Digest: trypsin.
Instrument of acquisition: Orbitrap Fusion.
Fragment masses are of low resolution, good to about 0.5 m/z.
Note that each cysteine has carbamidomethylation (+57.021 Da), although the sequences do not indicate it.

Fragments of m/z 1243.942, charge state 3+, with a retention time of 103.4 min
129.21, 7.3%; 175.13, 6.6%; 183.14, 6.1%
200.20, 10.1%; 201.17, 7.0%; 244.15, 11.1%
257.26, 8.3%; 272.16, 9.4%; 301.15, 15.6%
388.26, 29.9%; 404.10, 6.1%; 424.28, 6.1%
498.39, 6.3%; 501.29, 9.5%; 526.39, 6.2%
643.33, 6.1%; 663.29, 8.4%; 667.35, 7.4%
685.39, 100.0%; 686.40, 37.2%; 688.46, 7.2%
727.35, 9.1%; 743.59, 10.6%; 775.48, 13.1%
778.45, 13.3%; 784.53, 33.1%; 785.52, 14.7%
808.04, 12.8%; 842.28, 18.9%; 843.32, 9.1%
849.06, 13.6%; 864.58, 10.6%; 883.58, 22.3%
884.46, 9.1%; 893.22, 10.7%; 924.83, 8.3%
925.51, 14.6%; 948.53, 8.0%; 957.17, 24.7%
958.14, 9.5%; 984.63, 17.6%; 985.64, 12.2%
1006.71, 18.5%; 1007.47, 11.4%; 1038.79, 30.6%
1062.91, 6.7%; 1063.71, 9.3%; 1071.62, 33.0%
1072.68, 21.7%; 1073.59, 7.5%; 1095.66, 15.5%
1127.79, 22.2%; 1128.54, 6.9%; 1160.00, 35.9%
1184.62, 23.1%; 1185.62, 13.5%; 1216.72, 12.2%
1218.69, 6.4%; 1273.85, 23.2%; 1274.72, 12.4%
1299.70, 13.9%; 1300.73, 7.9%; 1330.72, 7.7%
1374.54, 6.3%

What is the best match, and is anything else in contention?
AQGM[+15.9949]WHDPEREPVFSEYLELDLSTVVPSISGPK
P(correct): 0.99

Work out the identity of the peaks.
* 183.14 = b2-17
* 200.20 = b2
* 244.15 = y2
* 257.26 = b3
* 301.15 = y3
* 388.26 = y4
* 404.10 = b4
* 501.29 = y5
* 667.35 = y7-18
* 685.39 = y7
* 686.40 = y7 M+1
* 727.35 = b6
* 775.48 = b13^2+
* 784.53 = y8
* 785.52 = y8 M+1
* 842.28 = b7
* 843.32 = b7 M+1
* 849.06 = b14^2+
* 883.58 = y9
* 884.46 = y9 M+1
* 957.17 = b16^2+
* 984.63 = y10
* 985.64 = y10 M+1
* 1038.79 = b17^2+
* 1071.62 = y11
* 1072.68 = y11 M+1
* 1160.00 = b19^2+
* 1184.62 = y12
* 1185.62 = y12 M+1
* 1273.85 = b21^2+
* 1299.70 = y13
* 1300.73 = y13 M+1

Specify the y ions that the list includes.
y2, y3, y4, y5, y7, y8, y9, y10, y11, y12 and y13.

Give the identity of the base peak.
m/z 685.39 is identified as y7, representing the last 7 residues (PSISGPK), charge 1+.